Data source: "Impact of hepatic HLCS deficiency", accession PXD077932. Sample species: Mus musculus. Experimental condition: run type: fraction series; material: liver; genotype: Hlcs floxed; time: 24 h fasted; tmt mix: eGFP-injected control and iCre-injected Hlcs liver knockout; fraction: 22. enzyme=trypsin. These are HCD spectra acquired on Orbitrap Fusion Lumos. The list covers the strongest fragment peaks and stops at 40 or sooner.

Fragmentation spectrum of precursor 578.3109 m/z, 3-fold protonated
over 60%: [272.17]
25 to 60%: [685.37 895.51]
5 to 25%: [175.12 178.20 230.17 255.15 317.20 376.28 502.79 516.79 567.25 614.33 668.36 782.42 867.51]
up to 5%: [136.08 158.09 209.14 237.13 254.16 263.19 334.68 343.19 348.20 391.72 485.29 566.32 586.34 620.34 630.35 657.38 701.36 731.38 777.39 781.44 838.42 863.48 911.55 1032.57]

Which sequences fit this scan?
* (tmt)-SPAEAPLHVQSDPR, probability 99%

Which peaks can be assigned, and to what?
175.12 = y1 +R | 272.17 = y2 +P | 701.36 = y6 | 838.42 = y7 +H | 317.20 = b1 +(tmt)-S | 485.29 = b3 +PA | 614.33 = b4 +E | 685.37 = b5 +A | 782.42 = b6 +P | 895.51 = b7 +L | 1032.57 = b8 +H | 516.79 = b8(2+) | 566.32 = b9(2+) +V | 630.35 = b10(2+) +Q | 731.38 = b12(2+) +SD | 158.09 = y1-17 | 254.16 = y2-18 | 255.15 = y2-17 | 586.34 = a4 | 657.38 = a5 | 867.51 = a7 | 209.14 = HV-28 internal | 237.13 = HV internal | 348.20 = PLH internal | 230.17 = intact tag